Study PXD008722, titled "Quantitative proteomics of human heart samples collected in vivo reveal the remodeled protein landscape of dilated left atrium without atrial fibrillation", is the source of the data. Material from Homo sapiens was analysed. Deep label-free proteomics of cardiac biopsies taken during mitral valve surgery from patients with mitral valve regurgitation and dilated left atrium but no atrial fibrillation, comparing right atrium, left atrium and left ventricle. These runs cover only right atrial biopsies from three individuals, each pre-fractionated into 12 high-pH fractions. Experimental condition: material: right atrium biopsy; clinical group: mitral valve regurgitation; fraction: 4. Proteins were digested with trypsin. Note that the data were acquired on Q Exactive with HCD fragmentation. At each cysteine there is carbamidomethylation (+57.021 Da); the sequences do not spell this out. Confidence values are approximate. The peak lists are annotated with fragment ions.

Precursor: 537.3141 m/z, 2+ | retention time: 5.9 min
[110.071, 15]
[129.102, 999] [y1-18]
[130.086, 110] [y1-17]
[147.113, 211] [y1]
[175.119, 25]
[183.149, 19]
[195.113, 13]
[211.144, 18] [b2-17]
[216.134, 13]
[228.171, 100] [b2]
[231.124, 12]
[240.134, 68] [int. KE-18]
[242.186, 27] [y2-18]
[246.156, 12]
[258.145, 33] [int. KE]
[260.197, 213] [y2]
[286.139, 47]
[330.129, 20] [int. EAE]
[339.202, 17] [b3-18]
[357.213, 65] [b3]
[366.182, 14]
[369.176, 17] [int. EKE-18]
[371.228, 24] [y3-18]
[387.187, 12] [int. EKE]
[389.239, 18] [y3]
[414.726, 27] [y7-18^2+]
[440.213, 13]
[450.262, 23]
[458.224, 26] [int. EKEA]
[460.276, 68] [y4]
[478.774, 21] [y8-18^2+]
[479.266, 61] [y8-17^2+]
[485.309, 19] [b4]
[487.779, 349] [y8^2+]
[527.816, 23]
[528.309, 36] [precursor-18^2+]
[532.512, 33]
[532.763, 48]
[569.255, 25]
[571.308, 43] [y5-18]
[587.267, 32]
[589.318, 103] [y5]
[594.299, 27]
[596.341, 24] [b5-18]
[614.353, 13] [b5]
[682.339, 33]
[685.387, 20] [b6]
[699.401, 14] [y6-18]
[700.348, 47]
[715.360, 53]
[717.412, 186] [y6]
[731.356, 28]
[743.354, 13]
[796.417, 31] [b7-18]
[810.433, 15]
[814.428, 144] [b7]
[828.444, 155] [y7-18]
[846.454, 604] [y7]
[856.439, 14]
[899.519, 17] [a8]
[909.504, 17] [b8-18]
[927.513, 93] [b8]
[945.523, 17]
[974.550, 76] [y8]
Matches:
1. VKEKEAELK, probability 99%
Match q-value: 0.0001 | Precursor neutral mass: 1072.614 Da